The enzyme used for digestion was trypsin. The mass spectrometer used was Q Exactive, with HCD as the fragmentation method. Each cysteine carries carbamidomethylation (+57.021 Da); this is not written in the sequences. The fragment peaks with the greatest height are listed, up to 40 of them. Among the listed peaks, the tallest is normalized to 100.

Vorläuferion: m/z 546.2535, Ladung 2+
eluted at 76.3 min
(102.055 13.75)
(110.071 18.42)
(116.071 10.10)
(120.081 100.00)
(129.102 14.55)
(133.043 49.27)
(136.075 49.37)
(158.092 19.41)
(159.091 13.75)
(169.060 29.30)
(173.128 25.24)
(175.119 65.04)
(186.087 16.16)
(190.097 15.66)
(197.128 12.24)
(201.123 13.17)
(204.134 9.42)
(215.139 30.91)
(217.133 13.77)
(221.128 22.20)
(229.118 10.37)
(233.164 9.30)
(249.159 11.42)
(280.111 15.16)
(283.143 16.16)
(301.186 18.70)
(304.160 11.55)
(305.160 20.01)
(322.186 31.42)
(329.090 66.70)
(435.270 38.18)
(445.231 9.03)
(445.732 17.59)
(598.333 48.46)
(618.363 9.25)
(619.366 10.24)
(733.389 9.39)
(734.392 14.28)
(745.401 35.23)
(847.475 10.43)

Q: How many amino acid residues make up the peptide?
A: The peptide is 8 residues long.

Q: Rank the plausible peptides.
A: EGCFYLFR [99%]

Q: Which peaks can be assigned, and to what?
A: 175.119 (y1) | 322.186 (y2) | 435.270 (y3) | 598.333 (y4) | 745.401 (y5) | 158.092 (y1-NH3) | 305.160 (y2-NH3) | 169.060 (b2-H2O) | 329.090 (b3-H2O) | 102.055 (a1) | 120.081 (imm(F)) | 133.043 (imm(C(cam))) | 136.075 (imm(Y))

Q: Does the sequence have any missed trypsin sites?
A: There are none.

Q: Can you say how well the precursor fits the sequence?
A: The calculated m/z comes out at 546.2526, for an error of +1.7 ppm.

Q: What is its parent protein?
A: Bm6398, isoform b (Bm6398, A0A0J9XUJ1), residues 460 to 467 (other genes whose proteins hold it: 1).

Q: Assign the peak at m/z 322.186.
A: The m/z 322.186 peak is y2, meaning the last 2 residues (FR), charge 1+.